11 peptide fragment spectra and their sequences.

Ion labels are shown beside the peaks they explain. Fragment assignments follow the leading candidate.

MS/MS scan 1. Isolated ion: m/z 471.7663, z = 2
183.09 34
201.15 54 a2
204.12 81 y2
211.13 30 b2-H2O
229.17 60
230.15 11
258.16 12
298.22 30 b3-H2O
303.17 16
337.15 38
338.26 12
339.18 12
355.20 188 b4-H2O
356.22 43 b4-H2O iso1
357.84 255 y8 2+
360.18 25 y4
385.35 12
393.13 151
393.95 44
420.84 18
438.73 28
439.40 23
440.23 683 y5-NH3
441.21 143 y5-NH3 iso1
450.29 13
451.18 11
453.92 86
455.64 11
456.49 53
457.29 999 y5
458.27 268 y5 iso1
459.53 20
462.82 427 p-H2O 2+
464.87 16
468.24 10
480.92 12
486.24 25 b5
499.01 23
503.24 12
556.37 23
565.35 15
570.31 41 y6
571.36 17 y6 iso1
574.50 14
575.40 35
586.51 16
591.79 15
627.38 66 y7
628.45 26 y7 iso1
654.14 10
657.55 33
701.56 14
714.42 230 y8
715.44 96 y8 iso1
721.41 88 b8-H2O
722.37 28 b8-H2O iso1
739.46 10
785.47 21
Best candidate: EVSGLPGVGK (prob. 0.99)
Calculated mass: 941.5182 Da | Intensity explained: 80%

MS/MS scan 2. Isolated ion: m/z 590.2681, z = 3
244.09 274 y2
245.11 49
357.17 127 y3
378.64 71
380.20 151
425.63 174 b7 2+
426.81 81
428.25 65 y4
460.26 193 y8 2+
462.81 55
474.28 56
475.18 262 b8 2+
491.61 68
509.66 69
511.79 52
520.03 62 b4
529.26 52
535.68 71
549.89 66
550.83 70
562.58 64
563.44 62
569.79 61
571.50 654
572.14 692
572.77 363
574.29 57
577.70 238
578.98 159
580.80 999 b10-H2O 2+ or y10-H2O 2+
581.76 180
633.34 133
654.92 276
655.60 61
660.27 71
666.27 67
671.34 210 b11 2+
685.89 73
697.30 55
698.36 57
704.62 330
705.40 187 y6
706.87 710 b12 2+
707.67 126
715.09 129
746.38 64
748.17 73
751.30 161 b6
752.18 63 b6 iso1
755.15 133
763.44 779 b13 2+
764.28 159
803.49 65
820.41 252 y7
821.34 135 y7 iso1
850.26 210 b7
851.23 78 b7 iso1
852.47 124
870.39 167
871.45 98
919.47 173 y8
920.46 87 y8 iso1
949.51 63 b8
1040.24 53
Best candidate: DM(+15.99)QEAC(+57.02)VVDNYALPK (prob. 0.99)
Calculated mass: 1767.7808 Da | Intensity explained: 48%

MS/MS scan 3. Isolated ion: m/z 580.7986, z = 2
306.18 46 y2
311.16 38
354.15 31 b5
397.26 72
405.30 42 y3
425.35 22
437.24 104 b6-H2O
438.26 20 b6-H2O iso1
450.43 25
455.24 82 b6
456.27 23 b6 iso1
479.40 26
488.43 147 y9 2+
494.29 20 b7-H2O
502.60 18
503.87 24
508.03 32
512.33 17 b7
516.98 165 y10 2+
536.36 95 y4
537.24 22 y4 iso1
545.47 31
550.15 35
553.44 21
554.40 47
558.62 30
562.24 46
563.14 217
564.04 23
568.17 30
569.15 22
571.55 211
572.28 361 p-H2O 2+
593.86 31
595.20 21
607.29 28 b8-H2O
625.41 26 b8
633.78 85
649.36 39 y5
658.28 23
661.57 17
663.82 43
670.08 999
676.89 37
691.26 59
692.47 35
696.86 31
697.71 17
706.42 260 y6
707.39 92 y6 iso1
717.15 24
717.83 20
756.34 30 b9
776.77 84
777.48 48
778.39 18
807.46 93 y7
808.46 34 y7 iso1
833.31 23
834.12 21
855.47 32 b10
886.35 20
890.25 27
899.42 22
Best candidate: AGGPATGIMVMR (prob. 0.99)
Calculated mass: 1159.5842 Da | Intensity explained: 40%

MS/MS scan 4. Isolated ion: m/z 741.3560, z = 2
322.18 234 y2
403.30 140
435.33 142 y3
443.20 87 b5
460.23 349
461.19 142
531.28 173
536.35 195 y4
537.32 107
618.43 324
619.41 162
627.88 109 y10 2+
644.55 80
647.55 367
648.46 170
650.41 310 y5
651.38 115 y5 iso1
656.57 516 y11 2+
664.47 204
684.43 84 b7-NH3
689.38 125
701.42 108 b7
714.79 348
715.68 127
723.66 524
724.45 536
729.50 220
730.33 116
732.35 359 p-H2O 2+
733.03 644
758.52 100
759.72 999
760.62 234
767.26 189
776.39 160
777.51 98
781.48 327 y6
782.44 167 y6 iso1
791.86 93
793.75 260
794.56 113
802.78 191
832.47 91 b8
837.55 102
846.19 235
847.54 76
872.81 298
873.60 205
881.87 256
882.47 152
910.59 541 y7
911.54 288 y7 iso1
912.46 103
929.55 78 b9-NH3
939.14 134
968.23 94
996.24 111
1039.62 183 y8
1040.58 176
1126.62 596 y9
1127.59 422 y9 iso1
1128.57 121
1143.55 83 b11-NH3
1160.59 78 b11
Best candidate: GIGQSEEMNTLFR (prob. 0.99)
Calculated mass: 1480.6980 Da | Intensity explained: 35%

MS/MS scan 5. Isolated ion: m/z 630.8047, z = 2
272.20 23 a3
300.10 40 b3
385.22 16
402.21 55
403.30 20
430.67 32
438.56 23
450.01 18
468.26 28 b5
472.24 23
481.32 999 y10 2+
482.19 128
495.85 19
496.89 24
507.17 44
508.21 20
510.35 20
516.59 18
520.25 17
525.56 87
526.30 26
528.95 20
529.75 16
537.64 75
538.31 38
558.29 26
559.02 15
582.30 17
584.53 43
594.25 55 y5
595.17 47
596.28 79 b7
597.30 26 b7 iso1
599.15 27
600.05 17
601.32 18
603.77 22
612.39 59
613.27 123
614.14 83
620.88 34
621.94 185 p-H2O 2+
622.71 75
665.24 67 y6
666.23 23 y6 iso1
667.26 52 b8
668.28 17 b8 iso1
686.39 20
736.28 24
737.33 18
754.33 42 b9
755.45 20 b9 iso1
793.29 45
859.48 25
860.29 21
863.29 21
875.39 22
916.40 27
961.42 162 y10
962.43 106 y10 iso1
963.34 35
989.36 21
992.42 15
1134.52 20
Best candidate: DALPAGAASGM(+15.99)QR (prob. 0.99)
Calculated mass: 1259.5928 Da | Intensity explained: 54%

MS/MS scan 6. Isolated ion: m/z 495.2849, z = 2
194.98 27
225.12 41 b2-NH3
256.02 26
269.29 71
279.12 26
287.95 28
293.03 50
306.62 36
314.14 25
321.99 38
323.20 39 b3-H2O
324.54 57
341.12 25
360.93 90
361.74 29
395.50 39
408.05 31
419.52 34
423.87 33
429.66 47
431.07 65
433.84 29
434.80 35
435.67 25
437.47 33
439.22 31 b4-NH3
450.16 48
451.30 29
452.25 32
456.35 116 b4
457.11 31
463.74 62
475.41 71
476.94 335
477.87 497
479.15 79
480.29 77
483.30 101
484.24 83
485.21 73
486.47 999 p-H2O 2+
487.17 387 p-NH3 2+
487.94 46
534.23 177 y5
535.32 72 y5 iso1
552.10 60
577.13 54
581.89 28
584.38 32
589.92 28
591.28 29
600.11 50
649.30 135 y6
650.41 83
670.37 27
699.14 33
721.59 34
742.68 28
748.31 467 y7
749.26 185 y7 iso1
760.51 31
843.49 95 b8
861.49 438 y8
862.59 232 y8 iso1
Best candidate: KLVDTNATK (prob. 0.99)
Calculated mass: 988.5553 Da | Intensity explained: 53%

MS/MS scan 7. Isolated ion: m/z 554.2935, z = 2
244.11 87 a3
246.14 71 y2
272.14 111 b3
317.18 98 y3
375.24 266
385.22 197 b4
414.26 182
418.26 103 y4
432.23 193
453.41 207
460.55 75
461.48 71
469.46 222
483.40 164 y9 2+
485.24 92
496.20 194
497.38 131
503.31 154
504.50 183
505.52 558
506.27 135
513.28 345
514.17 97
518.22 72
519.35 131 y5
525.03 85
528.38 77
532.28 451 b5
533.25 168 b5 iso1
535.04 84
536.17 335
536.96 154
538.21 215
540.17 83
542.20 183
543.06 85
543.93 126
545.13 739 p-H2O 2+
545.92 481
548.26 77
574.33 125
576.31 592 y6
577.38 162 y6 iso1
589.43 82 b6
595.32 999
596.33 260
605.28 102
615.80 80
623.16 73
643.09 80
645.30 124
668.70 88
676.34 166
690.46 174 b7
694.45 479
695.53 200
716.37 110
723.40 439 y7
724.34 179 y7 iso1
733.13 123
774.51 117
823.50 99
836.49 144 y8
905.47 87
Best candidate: AAELFGTTAAR (prob. 0.99)
Calculated mass: 1106.5720 Da | Intensity explained: 33%

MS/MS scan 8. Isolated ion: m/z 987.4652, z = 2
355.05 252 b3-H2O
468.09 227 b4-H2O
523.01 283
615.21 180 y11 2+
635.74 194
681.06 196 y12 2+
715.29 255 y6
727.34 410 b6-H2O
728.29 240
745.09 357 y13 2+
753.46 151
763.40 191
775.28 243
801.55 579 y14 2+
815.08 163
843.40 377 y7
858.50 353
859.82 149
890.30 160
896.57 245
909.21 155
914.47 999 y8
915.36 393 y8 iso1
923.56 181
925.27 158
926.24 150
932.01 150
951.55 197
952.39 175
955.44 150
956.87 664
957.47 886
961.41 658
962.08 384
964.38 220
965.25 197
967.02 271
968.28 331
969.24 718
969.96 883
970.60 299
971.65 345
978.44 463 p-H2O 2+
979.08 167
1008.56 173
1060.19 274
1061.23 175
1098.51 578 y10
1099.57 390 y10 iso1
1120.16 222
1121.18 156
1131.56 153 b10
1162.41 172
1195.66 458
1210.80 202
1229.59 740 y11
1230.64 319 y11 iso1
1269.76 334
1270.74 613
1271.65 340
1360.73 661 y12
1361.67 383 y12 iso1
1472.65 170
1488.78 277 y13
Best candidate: EQDIQMMLAAQC(+57.02)HLGTK (prob. 0.99)
Calculated mass: 1972.9169 Da | Intensity explained: 39%

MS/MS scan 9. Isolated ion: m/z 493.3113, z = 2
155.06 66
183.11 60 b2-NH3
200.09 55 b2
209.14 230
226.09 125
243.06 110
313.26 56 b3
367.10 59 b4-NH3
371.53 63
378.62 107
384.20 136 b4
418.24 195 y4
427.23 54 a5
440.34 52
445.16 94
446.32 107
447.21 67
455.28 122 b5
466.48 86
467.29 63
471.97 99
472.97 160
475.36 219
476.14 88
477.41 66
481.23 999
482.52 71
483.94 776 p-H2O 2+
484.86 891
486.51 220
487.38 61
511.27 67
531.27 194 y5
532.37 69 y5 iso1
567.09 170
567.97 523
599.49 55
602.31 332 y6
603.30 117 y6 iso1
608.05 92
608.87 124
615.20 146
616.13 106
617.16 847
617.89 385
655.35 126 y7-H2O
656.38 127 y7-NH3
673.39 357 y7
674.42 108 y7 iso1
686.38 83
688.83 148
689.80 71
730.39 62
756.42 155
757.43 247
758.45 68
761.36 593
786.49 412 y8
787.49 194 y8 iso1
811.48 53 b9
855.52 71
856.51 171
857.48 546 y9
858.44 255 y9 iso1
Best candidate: KALAALTAAR (prob. 0.99)
Calculated mass: 984.6080 Da | Intensity explained: 35%

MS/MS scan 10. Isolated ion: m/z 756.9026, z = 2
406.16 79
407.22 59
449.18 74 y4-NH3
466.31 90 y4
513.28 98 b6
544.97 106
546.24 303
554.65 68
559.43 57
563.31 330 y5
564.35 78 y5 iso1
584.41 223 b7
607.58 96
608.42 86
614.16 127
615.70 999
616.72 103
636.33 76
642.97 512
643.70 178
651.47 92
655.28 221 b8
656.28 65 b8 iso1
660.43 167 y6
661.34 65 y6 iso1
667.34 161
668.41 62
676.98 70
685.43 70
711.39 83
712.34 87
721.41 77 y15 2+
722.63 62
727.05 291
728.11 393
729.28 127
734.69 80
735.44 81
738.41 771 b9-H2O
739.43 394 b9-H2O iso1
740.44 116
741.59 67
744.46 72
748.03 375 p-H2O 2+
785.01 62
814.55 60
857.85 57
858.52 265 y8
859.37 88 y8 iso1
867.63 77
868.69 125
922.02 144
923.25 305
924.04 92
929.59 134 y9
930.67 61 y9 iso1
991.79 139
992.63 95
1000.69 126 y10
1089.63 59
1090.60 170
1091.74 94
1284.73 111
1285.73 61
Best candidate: APAAAMAATPPPPPPR (prob. 0.90)
Calculated mass: 1511.7919 Da | Intensity explained: 37%

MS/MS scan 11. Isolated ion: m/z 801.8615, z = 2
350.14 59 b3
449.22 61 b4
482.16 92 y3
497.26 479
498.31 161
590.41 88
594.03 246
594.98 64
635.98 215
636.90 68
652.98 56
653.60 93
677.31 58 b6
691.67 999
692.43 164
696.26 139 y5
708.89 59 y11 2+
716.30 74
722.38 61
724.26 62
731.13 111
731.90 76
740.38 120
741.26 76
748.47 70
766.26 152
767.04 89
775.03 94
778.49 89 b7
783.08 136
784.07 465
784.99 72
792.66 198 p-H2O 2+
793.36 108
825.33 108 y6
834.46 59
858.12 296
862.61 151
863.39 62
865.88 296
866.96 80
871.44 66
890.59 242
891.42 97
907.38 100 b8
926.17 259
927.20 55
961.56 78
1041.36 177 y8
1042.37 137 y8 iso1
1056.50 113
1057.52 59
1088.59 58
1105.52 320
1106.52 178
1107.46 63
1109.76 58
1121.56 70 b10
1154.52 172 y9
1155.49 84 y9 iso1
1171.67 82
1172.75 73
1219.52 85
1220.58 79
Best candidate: VSYVLDTEDVM(+15.99)C(+57.02)R (prob. 0.90)
Calculated mass: 1601.7065 Da | Intensity explained: 18%

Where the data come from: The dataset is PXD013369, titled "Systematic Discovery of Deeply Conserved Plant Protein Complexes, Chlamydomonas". The sample derives from Chlamydomonas reinhardtii. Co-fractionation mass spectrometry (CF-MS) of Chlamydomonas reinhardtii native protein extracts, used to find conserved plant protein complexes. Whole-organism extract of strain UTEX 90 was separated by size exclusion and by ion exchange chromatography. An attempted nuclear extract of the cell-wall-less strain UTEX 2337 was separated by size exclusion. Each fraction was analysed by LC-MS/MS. The proteins were cleaved with trypsin. Low-resolution MS/MS; allow 0.5 m/z on fragment masses.